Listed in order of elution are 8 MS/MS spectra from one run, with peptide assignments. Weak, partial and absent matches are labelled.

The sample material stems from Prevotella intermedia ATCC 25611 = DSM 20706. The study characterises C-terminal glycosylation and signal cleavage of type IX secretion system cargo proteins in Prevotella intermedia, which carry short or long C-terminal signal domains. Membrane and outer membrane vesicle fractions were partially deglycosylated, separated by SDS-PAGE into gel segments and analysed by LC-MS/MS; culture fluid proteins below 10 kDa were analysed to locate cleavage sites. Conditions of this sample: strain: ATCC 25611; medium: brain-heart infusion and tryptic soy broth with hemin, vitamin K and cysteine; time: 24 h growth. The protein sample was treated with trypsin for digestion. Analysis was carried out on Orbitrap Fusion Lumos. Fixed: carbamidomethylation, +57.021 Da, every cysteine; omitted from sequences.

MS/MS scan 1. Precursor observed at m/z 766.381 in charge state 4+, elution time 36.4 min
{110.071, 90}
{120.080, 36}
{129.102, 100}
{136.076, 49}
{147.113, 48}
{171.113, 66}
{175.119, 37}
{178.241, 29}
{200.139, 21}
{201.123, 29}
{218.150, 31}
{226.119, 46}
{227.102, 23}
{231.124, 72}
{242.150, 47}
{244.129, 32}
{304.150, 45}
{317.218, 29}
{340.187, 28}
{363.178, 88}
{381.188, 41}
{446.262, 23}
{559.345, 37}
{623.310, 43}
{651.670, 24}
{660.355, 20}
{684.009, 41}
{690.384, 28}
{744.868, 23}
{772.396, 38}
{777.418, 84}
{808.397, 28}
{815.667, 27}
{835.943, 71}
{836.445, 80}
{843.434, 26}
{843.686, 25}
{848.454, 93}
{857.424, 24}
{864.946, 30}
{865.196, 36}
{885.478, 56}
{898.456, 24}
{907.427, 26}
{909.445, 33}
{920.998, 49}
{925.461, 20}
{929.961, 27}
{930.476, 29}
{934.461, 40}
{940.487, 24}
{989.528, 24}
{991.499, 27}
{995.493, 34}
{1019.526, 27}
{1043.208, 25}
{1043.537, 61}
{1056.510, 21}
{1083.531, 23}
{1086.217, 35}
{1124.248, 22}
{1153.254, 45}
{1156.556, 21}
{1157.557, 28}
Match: DKHPEIIIEYHGHSGPGLSM[Oxidation]ASMLEVAK, near certain, 99%
Peaks accounted for:
{110.071, 90} (imm. H)
{120.080, 36} (?)
{129.102, 100} (y(1)-H2O)
{136.076, 49} (imm. Y)
{147.113, 48} (y(1))
{171.113, 66} (?)
{175.119, 37} (?)
{178.241, 29} (?)
{200.139, 21} (y(2)-H2O)
{201.123, 29} (y(2)-NH3)
{218.150, 31} (y(2))
{226.119, 46} (b(2)-H2O)
{227.102, 23} (b(2)-NH3)
{231.124, 72} (?)
{242.150, 47} (?)
{244.129, 32} (b(2))
{304.150, 45} (?)
{317.218, 29} (y(3))
{340.187, 28} (internal PEI)
{363.178, 88} (b(3)-H2O)
{381.188, 41} (b(3))
{446.262, 23} (y(4))
{559.345, 37} (y(5))
{623.310, 43} (b(17)+++)
{651.670, 24} (?)
{660.355, 20} (?)
{684.009, 41} (?)
{690.384, 28} (y(6))
{744.868, 23} (?)
{772.396, 38} (?)
{777.418, 84} (y(7))
{808.397, 28} (?)
{815.667, 27} (?)
{835.943, 71} (?)
{836.445, 80} (?)
{843.434, 26} (?)
{843.686, 25} (?)
{848.454, 93} (y(8))
{857.424, 24} (b(15)++)
{864.946, 30} (?)
{865.196, 36} (?)
{885.478, 56} (?)
{898.456, 24} (?)
{907.427, 26} (?)
{909.445, 33} (?)
{920.998, 49} (?)
{925.461, 20} (b(17)-H2O++)
{929.961, 27} (?)
{930.476, 29} (?)
{934.461, 40} (b(17)++)
{940.487, 24} (?)
{989.528, 24} (?)
{991.499, 27} (?)
{995.493, 34} (y(9))
{1019.526, 27} (?)
{1043.208, 25} (?)
{1043.537, 61} (?)
{1056.510, 21} (?)
{1083.531, 23} (?)
{1086.217, 35} (?)
{1124.248, 22} (?)
{1153.254, 45} (?)
{1156.556, 21} (?)
{1157.557, 28} (?)
Likely also present: M[Oxidation]TQTFTANDFSVR (2+, m/z 767.35): y(1) 175.119, y(7) 808.397, y(8) 909.445, y(9) 1056.510, y(10) 1157.557

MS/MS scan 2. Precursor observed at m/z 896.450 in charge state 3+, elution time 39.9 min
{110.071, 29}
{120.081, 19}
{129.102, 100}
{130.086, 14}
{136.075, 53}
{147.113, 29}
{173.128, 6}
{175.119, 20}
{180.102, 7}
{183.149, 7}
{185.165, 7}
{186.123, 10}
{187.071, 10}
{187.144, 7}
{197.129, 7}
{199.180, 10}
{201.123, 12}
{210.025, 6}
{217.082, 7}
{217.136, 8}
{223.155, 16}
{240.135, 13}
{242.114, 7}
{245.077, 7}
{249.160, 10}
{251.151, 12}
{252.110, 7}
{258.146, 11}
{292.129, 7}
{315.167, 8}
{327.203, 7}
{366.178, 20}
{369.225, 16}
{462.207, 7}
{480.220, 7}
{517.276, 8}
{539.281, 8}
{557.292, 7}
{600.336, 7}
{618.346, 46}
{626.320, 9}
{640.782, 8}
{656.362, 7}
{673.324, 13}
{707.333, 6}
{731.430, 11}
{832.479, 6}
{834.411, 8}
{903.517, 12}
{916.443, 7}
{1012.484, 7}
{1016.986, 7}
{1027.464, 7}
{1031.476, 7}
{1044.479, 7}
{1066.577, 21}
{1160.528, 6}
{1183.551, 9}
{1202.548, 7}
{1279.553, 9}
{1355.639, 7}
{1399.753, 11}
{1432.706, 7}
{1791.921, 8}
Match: EGLKEVEMDEKGYIYATLPATTTK, near certain, 99%
Peaks accounted for:
{110.071, 29} (?)
{120.081, 19} (?)
{129.102, 100} (y(1)-H2O)
{130.086, 14} (y(1)-NH3)
{136.075, 53} (imm. Y)
{147.113, 29} (y(1))
{173.128, 6} (?)
{175.119, 20} (?)
{180.102, 7} (?)
{183.149, 7} (?)
{185.165, 7} (?)
{186.123, 10} (?)
{187.071, 10} (b(2))
{187.144, 7} (?)
{197.129, 7} (?)
{199.180, 10} (?)
{201.123, 12} (?)
{210.025, 6} (?)
{217.082, 7} (?)
{217.136, 8} (?)
{223.155, 16} (?)
{240.135, 13} (?)
{242.114, 7} (?)
{245.077, 7} (?)
{249.160, 10} (?)
{251.151, 12} (?)
{252.110, 7} (?)
{258.146, 11} (?)
{292.129, 7} (?)
{315.167, 8} (internal EKG)
{327.203, 7} (?)
{366.178, 20} (?)
{369.225, 16} (?)
{462.207, 7} (?)
{480.220, 7} (?)
{517.276, 8} (?)
{539.281, 8} (b(5)-H2O)
{557.292, 7} (b(5))
{600.336, 7} (y(6)-H2O)
{618.346, 46} (y(6))
{626.320, 9} (?)
{640.782, 8} (?)
{656.362, 7} (b(6))
{673.324, 13} (b(12)++)
{707.333, 6} (?)
{731.430, 11} (y(7))
{832.479, 6} (y(8))
{834.411, 8} (?)
{903.517, 12} (y(9))
{916.443, 7} (b(8))
{1012.484, 7} (?)
{1016.986, 7} (?)
{1027.464, 7} (?)
{1031.476, 7} (b(9))
{1044.479, 7} (?)
{1066.577, 21} (y(10))
{1160.528, 6} (b(10))
{1183.551, 9} (?)
{1202.548, 7} (?)
{1279.553, 9} (?)
{1355.639, 7} (?)
{1399.753, 11} (y(13))
{1432.706, 7} (?)
{1791.921, 8} (?)

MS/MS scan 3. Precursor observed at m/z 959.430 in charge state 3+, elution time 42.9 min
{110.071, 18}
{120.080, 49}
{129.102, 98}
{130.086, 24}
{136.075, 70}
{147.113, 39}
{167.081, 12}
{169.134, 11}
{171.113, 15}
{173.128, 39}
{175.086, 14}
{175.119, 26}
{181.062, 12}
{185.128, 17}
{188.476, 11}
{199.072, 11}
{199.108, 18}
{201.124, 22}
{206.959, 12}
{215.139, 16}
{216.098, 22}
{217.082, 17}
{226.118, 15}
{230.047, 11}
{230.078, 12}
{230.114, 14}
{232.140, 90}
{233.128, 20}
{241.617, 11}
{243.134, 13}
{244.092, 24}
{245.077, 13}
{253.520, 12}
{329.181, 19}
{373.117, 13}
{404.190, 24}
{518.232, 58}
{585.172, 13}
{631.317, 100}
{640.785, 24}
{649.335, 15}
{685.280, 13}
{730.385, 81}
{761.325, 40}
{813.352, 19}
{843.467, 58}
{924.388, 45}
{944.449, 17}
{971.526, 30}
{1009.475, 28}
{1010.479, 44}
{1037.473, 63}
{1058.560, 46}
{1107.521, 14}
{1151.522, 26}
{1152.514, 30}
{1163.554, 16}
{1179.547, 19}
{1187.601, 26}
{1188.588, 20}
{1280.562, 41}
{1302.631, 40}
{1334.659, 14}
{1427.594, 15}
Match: SIDRCEYLNEM[Oxidation]FDESQLVINGDGR, near certain, 99%
Peaks accounted for:
{110.071, 18} (?)
{120.080, 49} (imm. F)
{129.102, 98} (?)
{130.086, 24} (?)
{136.075, 70} (imm. Y)
{147.113, 39} (?)
{167.081, 12} (?)
{169.134, 11} (?)
{171.113, 15} (?)
{173.128, 39} (a(2))
{175.086, 14} (?)
{175.119, 26} (y(1))
{181.062, 12} (?)
{185.128, 17} (?)
{188.476, 11} (?)
{199.072, 11} (internal ES-H2O)
{199.108, 18} (?)
{201.124, 22} (b(2))
{206.959, 12} (?)
{215.139, 16} (?)
{216.098, 22} (internal SQ)
{217.082, 17} (internal ES)
{226.118, 15} (?)
{230.047, 11} (?)
{230.078, 12} (internal GDG)
{230.114, 14} (?)
{232.140, 90} (y(2))
{233.128, 20} (?)
{241.617, 11} (?)
{243.134, 13} (?)
{244.092, 24} (internal NE)
{245.077, 13} (internal DE)
{253.520, 12} (?)
{329.181, 19} (internal SQL)
{373.117, 13} (?)
{404.190, 24} (y(4))
{518.232, 58} (y(5))
{585.172, 13} (?)
{631.317, 100} (y(6))
{640.785, 24} (b(10)++)
{649.335, 15} (?)
{685.280, 13} (?)
{730.385, 81} (y(7))
{761.325, 40} (b(6))
{813.352, 19} (?)
{843.467, 58} (y(8))
{924.388, 45} (b(7))
{944.449, 17} (?)
{971.526, 30} (y(9))
{1009.475, 28} (a(8))
{1010.479, 44} (?)
{1037.473, 63} (b(8))
{1058.560, 46} (y(10))
{1107.521, 14} (?)
{1151.522, 26} (b(9))
{1152.514, 30} (?)
{1163.554, 16} (?)
{1179.547, 19} (?)
{1187.601, 26} (y(11))
{1188.588, 20} (?)
{1280.562, 41} (b(10))
{1302.631, 40} (y(12))
{1334.659, 14} (?)
{1427.594, 15} (b(11))

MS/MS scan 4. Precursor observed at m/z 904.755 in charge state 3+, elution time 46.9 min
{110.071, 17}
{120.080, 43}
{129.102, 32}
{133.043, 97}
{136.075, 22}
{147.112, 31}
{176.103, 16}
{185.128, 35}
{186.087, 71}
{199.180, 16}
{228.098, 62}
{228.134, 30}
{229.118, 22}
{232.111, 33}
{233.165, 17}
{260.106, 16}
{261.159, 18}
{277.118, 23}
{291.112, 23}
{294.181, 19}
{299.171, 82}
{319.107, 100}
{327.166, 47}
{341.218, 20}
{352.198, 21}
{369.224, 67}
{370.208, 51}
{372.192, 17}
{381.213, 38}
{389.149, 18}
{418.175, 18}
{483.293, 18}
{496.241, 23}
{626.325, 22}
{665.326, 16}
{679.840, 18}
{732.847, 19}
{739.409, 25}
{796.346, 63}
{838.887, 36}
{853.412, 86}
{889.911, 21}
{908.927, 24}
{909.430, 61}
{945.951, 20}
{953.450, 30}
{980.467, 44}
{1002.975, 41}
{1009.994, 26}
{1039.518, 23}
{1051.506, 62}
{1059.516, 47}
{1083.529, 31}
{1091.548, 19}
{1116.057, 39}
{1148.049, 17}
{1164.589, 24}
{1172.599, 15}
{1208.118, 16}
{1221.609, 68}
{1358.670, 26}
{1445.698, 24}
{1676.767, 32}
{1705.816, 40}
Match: TGCVEFLAEPYSHGLAALGNEDSFK, near certain, 99%
Peaks accounted for:
{110.071, 17} (imm. H)
{120.080, 43} (imm. F)
{129.102, 32} (y(1)-H2O)
{133.043, 97} (imm. C(cam))
{136.075, 22} (imm. Y)
{147.112, 31} (y(1))
{176.103, 16} (?)
{185.128, 35} (internal LA)
{186.087, 71} (?)
{199.180, 16} (?)
{228.098, 62} (?)
{228.134, 30} (?)
{229.118, 22} (internal VE)
{232.111, 33} (internal CV-CO)
{233.165, 17} (internal FL-CO)
{260.106, 16} (internal CV)
{261.159, 18} (internal FL)
{277.118, 23} (internal EF)
{291.112, 23} (a(3))
{294.181, 19} (y(2))
{299.171, 82} (?)
{319.107, 100} (b(3))
{327.166, 47} (?)
{341.218, 20} (?)
{352.198, 21} (?)
{369.224, 67} (?)
{370.208, 51} (?)
{372.192, 17} (?)
{381.213, 38} (y(3))
{389.149, 18} (internal CVE)
{418.175, 18} (b(4))
{483.293, 18} (?)
{496.241, 23} (y(4))
{626.325, 22} (?)
{665.326, 16} (?)
{679.840, 18} (y(13)++)
{732.847, 19} (?)
{739.409, 25} (?)
{796.346, 63} (y(7))
{838.887, 36} (?)
{853.412, 86} (y(16)++)
{889.911, 21} (?)
{908.927, 24} (y(17)-H2O++)
{909.430, 61} (y(8))
{945.951, 20} (?)
{953.450, 30} (y(18)++)
{980.467, 44} (y(9))
{1002.975, 41} (?)
{1009.994, 26} (y(19)++)
{1039.518, 23} (?)
{1051.506, 62} (y(10))
{1059.516, 47} (?)
{1083.529, 31} (y(20)++)
{1091.548, 19} (?)
{1116.057, 39} (?)
{1148.049, 17} (y(21)++)
{1164.589, 24} (y(11))
{1172.599, 15} (?)
{1208.118, 16} (?)
{1221.609, 68} (y(12))
{1358.670, 26} (y(13))
{1445.698, 24} (y(14))
{1676.767, 32} (?)
{1705.816, 40} (y(16))
Likely also present: ANIAILLNITPDHLDRYDNQFEK (3+, m/z 905.13): b(2) 186.087, b(3) 299.171, b(4) 370.208, b(5) 483.293, y(5) 665.326, y(13) 1676.767

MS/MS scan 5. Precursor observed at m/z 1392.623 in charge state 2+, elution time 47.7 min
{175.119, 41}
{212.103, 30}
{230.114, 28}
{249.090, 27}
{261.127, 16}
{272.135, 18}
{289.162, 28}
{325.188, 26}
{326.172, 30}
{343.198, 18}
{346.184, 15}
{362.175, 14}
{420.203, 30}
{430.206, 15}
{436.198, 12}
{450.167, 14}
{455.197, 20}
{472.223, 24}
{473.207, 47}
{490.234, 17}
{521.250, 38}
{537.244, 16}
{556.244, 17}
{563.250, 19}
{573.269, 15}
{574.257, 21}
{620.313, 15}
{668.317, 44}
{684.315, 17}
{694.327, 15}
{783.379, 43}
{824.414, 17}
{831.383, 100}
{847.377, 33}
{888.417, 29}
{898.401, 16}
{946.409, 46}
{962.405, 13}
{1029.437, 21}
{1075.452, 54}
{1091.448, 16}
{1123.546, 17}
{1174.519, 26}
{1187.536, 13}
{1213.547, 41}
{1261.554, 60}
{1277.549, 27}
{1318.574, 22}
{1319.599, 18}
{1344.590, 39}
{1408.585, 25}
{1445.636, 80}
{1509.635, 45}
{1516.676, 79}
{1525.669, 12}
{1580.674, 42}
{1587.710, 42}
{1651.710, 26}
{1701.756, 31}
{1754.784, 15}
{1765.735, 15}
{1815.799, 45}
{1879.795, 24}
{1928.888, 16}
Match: QTIM[Oxidation]TSNLNNAATM[Oxidation]SVEDYFTMNR, near certain, 99%
Peaks accounted for:
{175.119, 41} (y(1))
{212.103, 30} (b(2)-H2O)
{230.114, 28} (b(2))
{249.090, 27} (internal M[Oxidation]T)
{261.127, 16} (internal IM[Oxidation])
{272.135, 18} (y(2)-NH3)
{289.162, 28} (y(2))
{325.188, 26} (b(3)-H2O)
{326.172, 30} (b(3)-NH3)
{343.198, 18} (b(3))
{346.184, 15} (?)
{362.175, 14} (internal TIM[Oxidation])
{420.203, 30} (y(3))
{430.206, 15} (?)
{436.198, 12} (?)
{450.167, 14} (internal M[Oxidation]TSN)
{455.197, 20} (?)
{472.223, 24} (b(4)-H2O)
{473.207, 47} (b(4)-NH3)
{490.234, 17} (b(4))
{521.250, 38} (y(4))
{537.244, 16} (?)
{556.244, 17} (?)
{563.250, 19} (?)
{573.269, 15} (b(5)-H2O)
{574.257, 21} (b(5)-NH3)
{620.313, 15} (?)
{668.317, 44} (y(5))
{684.315, 17} (?)
{694.327, 15} (?)
{783.379, 43} (?)
{824.414, 17} (?)
{831.383, 100} (y(6))
{847.377, 33} (?)
{888.417, 29} (b(8)-NH3)
{898.401, 16} (?)
{946.409, 46} (y(7))
{962.405, 13} (?)
{1029.437, 21} (?)
{1075.452, 54} (y(8))
{1091.448, 16} (?)
{1123.546, 17} (?)
{1174.519, 26} (y(9))
{1187.536, 13} (b(11)-NH3)
{1213.547, 41} (?)
{1261.554, 60} (y(10))
{1277.549, 27} (?)
{1318.574, 22} (?)
{1319.599, 18} (?)
{1344.590, 39} (y(11)-CH4SO)
{1408.585, 25} (y(11))
{1445.636, 80} (y(12)-CH4SO)
{1509.635, 45} (y(12))
{1516.676, 79} (y(13)-CH4SO)
{1525.669, 12} (?)
{1580.674, 42} (y(13))
{1587.710, 42} (y(14)-CH4SO)
{1651.710, 26} (y(14))
{1701.756, 31} (y(15)-CH4SO)
{1754.784, 15} (?)
{1765.735, 15} (?)
{1815.799, 45} (y(16)-CH4SO)
{1879.795, 24} (y(16))
{1928.888, 16} (y(17)-CH4SO)

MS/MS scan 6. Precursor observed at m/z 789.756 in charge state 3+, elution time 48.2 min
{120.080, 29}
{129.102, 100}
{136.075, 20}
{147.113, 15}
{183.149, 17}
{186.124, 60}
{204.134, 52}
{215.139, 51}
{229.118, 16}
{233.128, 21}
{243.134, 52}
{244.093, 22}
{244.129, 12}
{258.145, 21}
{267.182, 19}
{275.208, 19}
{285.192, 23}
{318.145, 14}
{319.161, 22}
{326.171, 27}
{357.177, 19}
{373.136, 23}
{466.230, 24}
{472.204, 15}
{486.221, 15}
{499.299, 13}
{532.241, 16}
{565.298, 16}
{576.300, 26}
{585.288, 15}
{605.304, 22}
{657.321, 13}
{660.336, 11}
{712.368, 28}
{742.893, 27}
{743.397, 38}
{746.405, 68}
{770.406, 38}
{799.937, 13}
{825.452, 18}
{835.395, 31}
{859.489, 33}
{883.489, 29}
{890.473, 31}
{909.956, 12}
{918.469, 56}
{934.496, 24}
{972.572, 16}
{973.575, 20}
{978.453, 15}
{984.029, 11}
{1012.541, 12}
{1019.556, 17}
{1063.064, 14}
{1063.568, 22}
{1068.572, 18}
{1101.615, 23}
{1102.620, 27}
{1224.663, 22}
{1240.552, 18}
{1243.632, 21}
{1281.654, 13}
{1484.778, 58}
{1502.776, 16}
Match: GKVEDQILPYGVDKLFVFDGK, near certain, 99%
Peaks accounted for:
{120.080, 29} (imm. F)
{129.102, 100} (y(1)-H2O)
{136.075, 20} (imm. Y)
{147.113, 15} (y(1))
{183.149, 17} (?)
{186.124, 60} (b(2))
{204.134, 52} (y(2))
{215.139, 51} (?)
{229.118, 16} (?)
{233.128, 21} (?)
{243.134, 52} (?)
{244.093, 22} (?)
{244.129, 12} (?)
{258.145, 21} (?)
{267.182, 19} (b(3)-H2O)
{275.208, 19} (?)
{285.192, 23} (b(3))
{318.145, 14} (internal PYG)
{319.161, 22} (y(3))
{326.171, 27} (?)
{357.177, 19} (internal DQI)
{373.136, 23} (internal EDQ)
{466.230, 24} (y(4))
{472.204, 15} (internal VEDQ)
{486.221, 15} (internal EDQI)
{499.299, 13} (?)
{532.241, 16} (internal PYGVD)
{565.298, 16} (y(5))
{576.300, 26} (?)
{585.288, 15} (?)
{605.304, 22} (?)
{657.321, 13} (b(6))
{660.336, 11} (internal PYGVDK)
{712.368, 28} (y(6))
{742.893, 27} (y(13)++)
{743.397, 38} (y(13)++ M+1)
{746.405, 68} (?)
{770.406, 38} (b(7))
{799.937, 13} (?)
{825.452, 18} (y(7))
{835.395, 31} (?)
{859.489, 33} (?)
{883.489, 29} (b(8))
{890.473, 31} (?)
{909.956, 12} (?)
{918.469, 56} (?)
{934.496, 24} (?)
{972.572, 16} (?)
{973.575, 20} (?)
{978.453, 15} (?)
{984.029, 11} (?)
{1012.541, 12} (?)
{1019.556, 17} (?)
{1063.064, 14} (?)
{1063.568, 22} (?)
{1068.572, 18} (y(9))
{1101.615, 23} (?)
{1102.620, 27} (?)
{1224.663, 22} (y(11))
{1240.552, 18} (?)
{1243.632, 21} (?)
{1281.654, 13} (?)
{1484.778, 58} (y(13))
{1502.776, 16} (?)

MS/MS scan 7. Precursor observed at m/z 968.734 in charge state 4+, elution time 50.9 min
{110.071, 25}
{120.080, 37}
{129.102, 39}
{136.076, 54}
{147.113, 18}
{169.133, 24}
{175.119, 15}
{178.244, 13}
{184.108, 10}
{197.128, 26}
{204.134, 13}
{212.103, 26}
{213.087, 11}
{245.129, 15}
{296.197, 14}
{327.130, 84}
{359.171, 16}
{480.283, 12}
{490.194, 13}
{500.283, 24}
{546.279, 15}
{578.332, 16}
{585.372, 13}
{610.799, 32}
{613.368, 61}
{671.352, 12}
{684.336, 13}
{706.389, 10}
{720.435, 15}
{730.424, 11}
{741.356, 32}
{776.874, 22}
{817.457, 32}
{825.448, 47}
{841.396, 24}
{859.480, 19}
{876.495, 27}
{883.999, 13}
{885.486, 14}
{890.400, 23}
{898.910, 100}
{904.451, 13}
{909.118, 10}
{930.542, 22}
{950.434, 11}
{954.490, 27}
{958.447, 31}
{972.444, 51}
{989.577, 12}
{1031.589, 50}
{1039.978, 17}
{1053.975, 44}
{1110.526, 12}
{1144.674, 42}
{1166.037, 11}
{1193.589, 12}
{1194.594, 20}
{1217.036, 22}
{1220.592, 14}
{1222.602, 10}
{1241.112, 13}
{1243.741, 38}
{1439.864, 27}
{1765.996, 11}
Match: RTEIIPDEHEFNAEDFYPNDPVVITISHLGYIK, near certain, 99%
Peaks accounted for:
{110.071, 25} (imm. H)
{120.080, 37} (imm. F)
{129.102, 39} (y(1)-H2O)
{136.076, 54} (imm. Y)
{147.113, 18} (y(1))
{169.133, 24} (internal PV-CO)
{175.119, 15} (?)
{178.244, 13} (?)
{184.108, 10} (internal PN-CO)
{197.128, 26} (internal PV)
{204.134, 13} (?)
{212.103, 26} (internal PN)
{213.087, 11} (internal PD)
{245.129, 15} (?)
{296.197, 14} (internal PVV)
{327.130, 84} (internal PND)
{359.171, 16} (?)
{480.283, 12} (y(4))
{490.194, 13} (internal YPND)
{500.283, 24} (b(4))
{546.279, 15} (b(9)++)
{578.332, 16} (?)
{585.372, 13} (a(5))
{610.799, 32} (b(10)++)
{613.368, 61} (b(5))
{671.352, 12} (?)
{684.336, 13} (b(11)++)
{706.389, 10} (?)
{720.435, 15} (y(13)++)
{730.424, 11} (y(6))
{741.356, 32} (b(12)++)
{776.874, 22} (b(13)++)
{817.457, 32} (y(7))
{825.448, 47} (b(7))
{841.396, 24} (b(14)++)
{859.480, 19} (?)
{876.495, 27} (?)
{883.999, 13} (?)
{885.486, 14} (?)
{890.400, 23} (b(15)-NH3++)
{898.910, 100} (b(15)++)
{904.451, 13} (y(31)++++)
{909.118, 10} (?)
{930.542, 22} (y(8))
{950.434, 11} (?)
{954.490, 27} (b(8))
{958.447, 31} (?)
{972.444, 51} (b(16)++)
{989.577, 12} (?)
{1031.589, 50} (y(9))
{1039.978, 17} (?)
{1053.975, 44} (b(17)++)
{1110.526, 12} (?)
{1144.674, 42} (y(10))
{1166.037, 11} (?)
{1193.589, 12} (?)
{1194.594, 20} (?)
{1217.036, 22} (b(20)++)
{1220.592, 14} (b(10))
{1222.602, 10} (?)
{1241.112, 13} (?)
{1243.741, 38} (y(11))
{1439.864, 27} (y(13))
{1765.996, 11} (y(16))

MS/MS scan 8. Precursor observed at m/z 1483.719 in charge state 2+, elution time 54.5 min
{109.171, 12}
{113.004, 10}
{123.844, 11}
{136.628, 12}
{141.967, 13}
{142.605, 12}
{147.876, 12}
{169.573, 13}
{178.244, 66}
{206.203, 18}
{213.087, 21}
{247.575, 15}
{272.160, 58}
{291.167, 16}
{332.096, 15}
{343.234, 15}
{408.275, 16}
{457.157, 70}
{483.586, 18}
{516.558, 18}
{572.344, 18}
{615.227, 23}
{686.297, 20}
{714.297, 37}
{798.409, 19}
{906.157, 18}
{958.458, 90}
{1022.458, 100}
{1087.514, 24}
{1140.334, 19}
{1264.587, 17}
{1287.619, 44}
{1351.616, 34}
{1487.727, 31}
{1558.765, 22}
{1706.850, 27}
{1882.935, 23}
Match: TGLVPDEDTGVLFATVSLEPGM[Oxidation]SQTETR, toss-up, 60%; or other, toss-up, 40%
Peaks accounted for:
{109.171, 12} (?)
{113.004, 10} (?)
{123.844, 11} (?)
{136.628, 12} (?)
{141.967, 13} (?)
{142.605, 12} (?)
{147.876, 12} (?)
{169.573, 13} (?)
{178.244, 66} (?)
{206.203, 18} (?)
{213.087, 21} (?)
{247.575, 15} (?)
{272.160, 58} (b(3))
{291.167, 16} (?)
{332.096, 15} (?)
{343.234, 15} (?)
{408.275, 16} (?)
{457.157, 70} (internal PDED)
{483.586, 18} (?)
{516.558, 18} (?)
{572.344, 18} (?)
{615.227, 23} (internal PDEDTG)
{686.297, 20} (?)
{714.297, 37} (?)
{798.409, 19} (?)
{906.157, 18} (?)
{958.458, 90} (y(9)-CH4SO)
{1022.458, 100} (y(9))
{1087.514, 24} (?)
{1140.334, 19} (?)
{1264.587, 17} (y(11))
{1287.619, 44} (y(12)-CH4SO)
{1351.616, 34} (y(12))
{1487.727, 31} (y(14)-CH4SO)
{1558.765, 22} (y(15)-CH4SO)
{1706.850, 27} (?)
{1882.935, 23} (y(17))